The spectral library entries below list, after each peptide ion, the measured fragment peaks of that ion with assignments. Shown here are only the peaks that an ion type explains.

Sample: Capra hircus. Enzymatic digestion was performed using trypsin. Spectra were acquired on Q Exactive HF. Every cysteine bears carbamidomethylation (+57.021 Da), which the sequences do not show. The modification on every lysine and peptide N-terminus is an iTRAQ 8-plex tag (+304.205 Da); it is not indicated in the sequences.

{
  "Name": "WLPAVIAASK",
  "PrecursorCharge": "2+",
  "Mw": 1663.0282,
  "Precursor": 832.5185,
  "moz": [1060.670,793.493,680.416,604.367,538.346,491.288,463.290,451.315,268.165],
  "intensity": [0.24,0.21,0.20,0.30,0.33,1.00,0.43,0.27,0.22],
  "assignment": ["y8","y5","y4","b2","y2","b1","a1","y1","internal PAV"]
}
Reliability: almost certain

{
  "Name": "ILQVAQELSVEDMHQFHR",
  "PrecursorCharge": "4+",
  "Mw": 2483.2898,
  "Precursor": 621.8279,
  "moz": [1398.648,1285.572,1198.542,1099.475,970.425,855.401,758.503,724.368,659.435,643.293,631.442,587.303,531.377,459.246,428.206,418.293,390.300,362.687,329.145,312.179,299.172,258.109,242.149,240.099,230.114,201.124,200.103,187.108,183.112,175.119,159.114,110.071,102.055,101.071],
  "intensity": [0.06,0.13,0.11,0.19,0.16,0.23,0.10,0.21,0.56,0.07,0.08,0.25,0.45,0.12,0.06,1.00,0.10,0.05,0.08,0.10,0.05,0.09,0.13,0.07,0.07,0.05,0.18,0.06,0.06,0.29,0.21,0.19,0.08,0.40],
  "assignment": ["y11","y10","y9","y8","y7","y6","b4","y5","b3","y10 2+","a3","y4","b2","y3","y6 2+","b1","a1","y5 2+","internal AQE","y2","internal QVA","internal QE","internal LQ","internal QE-H2O","internal QE-CO","internal LS","internal AQ","internal SV","internal LS-H2O","y1","internal SV-CO","imm. H","imm. E","imm. Q"]
}
Reliability: almost certain

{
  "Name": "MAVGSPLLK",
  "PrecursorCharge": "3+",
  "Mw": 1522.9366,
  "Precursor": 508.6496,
  "moz": [774.541,750.410,732.393,677.483,663.378,606.358,564.397,479.295,451.315,436.248,408.252,211.145,183.149,104.052],
  "intensity": [0.10,0.19,0.40,0.12,0.30,0.34,0.69,0.16,1.00,0.70,0.11,0.16,0.46,0.07],
  "assignment": ["y4","b5","b5-H2O","y3","b4","b3","y2","a2","y1","b1","a1","internal PL","internal PL-CO","imm. M"]
}
Reliability: almost certain

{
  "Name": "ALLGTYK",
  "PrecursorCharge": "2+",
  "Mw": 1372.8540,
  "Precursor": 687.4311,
  "moz": [998.608,885.536,772.445,760.483,742.471,715.420,659.439,614.378,602.415,574.419,489.330,461.336,451.314,376.246,348.249,305.210,136.076],
  "intensity": [0.07,0.08,0.15,0.06,0.10,0.04,0.09,0.10,0.19,0.07,0.51,0.16,0.20,1.00,0.10,0.19,0.14],
  "assignment": ["y6","y5","y4","b5","b5-H2O","y3","b4","y2","b3","a3","b2","a2","y1","b1","a1","intact tag","imm. Y"]
}
Reliability: almost certain

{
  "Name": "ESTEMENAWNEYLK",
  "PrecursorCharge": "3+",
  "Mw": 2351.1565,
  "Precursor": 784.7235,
  "moz": [1196.537,1168.544,1125.506,1011.465,970.548,882.416,854.414,751.373,727.462,622.332,604.321,564.401,521.285,451.315,434.251,407.156,305.211,261.091,244.094,226.083,216.097,159.092,136.076,104.053,102.055],
  "intensity": [0.16,0.05,0.23,0.26,0.08,0.21,0.06,0.39,0.18,0.06,0.09,0.22,0.10,0.37,0.32,0.06,0.07,0.06,0.14,0.09,0.07,1.00,0.14,0.12,0.15],
  "assignment": ["b8","a8","b7","b6","y5","b5","a5","b4","y3","b3","b3-H2O","y2","b2","y1","b1","internal NEY","intact tag","internal EM","internal EN","internal EN-H2O","internal EN-CO","imm. W","imm. Y","imm. M","imm. E"]
}
Reliability: almost certain

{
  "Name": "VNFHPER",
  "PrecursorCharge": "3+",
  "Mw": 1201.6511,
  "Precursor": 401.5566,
  "moz": [799.391,685.342,665.384,637.391,538.275,520.271,518.319,490.322,404.278,384.188,383.202,376.283,304.162,287.132,269.641,235.118,227.102,201.113,199.108,175.119,158.093,112.087,110.071],
  "intensity": [0.02,0.03,0.03,0.07,0.06,0.02,0.24,0.03,0.23,0.10,0.04,0.05,0.03,0.03,0.02,0.02,0.09,0.02,0.06,0.39,0.03,0.04,1.00],
  "assignment": ["y6","y5","b3","a3","y4","y4-H2O","b2","a2","b1","y3-NH3","y3-H2O","a1","y2","y2-NH3","y4 2+","internal HP","internal PE","y3 2+","internal PE-CO","y1","y1-NH3","imm. R-NH3","imm. H"]
}
Reliability: almost certain